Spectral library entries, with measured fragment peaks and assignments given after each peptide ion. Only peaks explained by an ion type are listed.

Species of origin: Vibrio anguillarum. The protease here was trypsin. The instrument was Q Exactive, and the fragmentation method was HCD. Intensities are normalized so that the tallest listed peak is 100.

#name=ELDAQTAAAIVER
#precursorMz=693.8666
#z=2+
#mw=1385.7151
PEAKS
101.071 45 Q immonium
102.055 45 a1
112.087 11 R-17 immonium
159.077 23 int(DA-28)
173.093 9 int(TA)
175.119 74 y1
187.072 30 int(DA)
200.103 17 int(AQ)
215.139 100 a2
225.123 80 b2-18
229.119 13 int(LD)
243.134 20 b2
304.162 11 y2
315.130 15 int(DAQ)
340.150 57 b3-18
358.161 20 b3
403.230 22 y3
411.187 9 b4-18
516.315 15 y4
587.348 7 y5
658.388 18 y6
729.425 16 y7
830.471 36 y8
958.529 11 y9
//
Match confidence: near certain, 99%

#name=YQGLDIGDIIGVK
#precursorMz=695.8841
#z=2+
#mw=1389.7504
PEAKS
101.071 5 Q immonium
129.102 12 y1-18
130.086 5 y1-17
136.076 100 Y immonium
143.118 2 int(GL-28)
147.113 10 y1
157.097 3 int(GV)
171.113 2 int(GL)
186.088 2 int(QG)
201.124 2 int(LD-28)
229.118 2 int(LD)
275.103 6 b2-17
286.140 3 int(GLD)
292.129 10 b2
303.203 5 y3
332.124 2 b3-17
349.151 6 b3
399.223 1 int(GLDI)
401.166 2 int(DIGD)
416.286 3 y4
529.371 2 y5
701.418 2 y7
814.502 1 y8
1099.635 2 y11
//
Match confidence: near certain, 99%

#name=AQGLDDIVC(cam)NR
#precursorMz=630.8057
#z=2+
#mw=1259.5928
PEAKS
101.071 28 Q immonium
175.119 41 y1
183.077 84 b2-17
200.103 100 b2
257.124 76 b3
449.193 47 y3
548.262 51 y4
661.345 31 y5
891.393 29 y7
1061.504 46 y9
//
Match confidence: near certain, 99%